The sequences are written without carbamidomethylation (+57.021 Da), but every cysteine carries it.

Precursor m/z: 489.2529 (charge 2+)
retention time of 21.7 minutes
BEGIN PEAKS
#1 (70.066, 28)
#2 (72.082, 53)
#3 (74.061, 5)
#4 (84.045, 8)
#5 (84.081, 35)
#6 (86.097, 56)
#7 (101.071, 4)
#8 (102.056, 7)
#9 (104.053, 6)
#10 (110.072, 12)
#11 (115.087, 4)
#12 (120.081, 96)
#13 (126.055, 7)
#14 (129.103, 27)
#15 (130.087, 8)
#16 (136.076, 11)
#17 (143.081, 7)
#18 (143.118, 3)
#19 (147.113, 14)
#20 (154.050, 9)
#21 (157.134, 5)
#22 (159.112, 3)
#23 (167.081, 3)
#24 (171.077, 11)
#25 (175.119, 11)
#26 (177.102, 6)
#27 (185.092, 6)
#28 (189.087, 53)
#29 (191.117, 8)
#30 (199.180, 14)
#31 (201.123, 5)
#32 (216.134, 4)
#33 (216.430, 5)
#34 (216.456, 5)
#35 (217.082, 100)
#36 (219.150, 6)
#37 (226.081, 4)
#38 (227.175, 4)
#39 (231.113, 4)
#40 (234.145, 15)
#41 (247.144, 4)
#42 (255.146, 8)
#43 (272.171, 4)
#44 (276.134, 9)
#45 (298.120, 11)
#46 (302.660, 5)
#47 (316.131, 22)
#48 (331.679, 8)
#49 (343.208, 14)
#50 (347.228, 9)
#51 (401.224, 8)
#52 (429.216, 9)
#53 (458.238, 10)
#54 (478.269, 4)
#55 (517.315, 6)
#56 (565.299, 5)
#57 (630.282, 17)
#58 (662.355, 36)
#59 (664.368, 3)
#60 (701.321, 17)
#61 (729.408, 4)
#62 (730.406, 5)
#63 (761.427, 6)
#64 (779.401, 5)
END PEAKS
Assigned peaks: 70.07 P immonium, 72.08 V immonium, 84.05 E-18 immonium, 84.08 K-17 immonium, 86.10 L/I immonium, 102.06 E immonium, 104.05 M immonium, 129.10 y1-18, 130.09 y1-17, 147.11 y1, 167.08 int. PS-18, 185.09 int. PS, 189.09 a2, 201.12 int. IS, 216.13 y2-18, 217.08 b2, 234.15 y2, 298.12 int. PSM-18, 316.13 int. PSM, 331.68 y6^2, 347.23 y3, 429.22 int. PSMI, 478.27 y4, 565.30 y5, 662.36 y6, 761.43 y7
Peptide candidates:
- SEVPSMISK, probability 0.99
Chemical formula: C41H72N10O15S
Theoretical neutral mass: 976.4899 Da
Mass error: +1.3 ppm
Share of listed intensity explained: 60%
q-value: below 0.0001
Species: Echinococcus multilocularis
Order not fixed by the main ion series: S1-E2

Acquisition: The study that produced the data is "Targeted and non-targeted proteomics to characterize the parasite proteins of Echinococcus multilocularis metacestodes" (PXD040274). Sample species: Echinococcus multilocularis. Recorded for this sample: material: metacestode vesicle tissue; method: nanoLC C18, Q Exactive, data-dependent label-free. Digestion: trypsin. The experiment used HCD for fragmentation.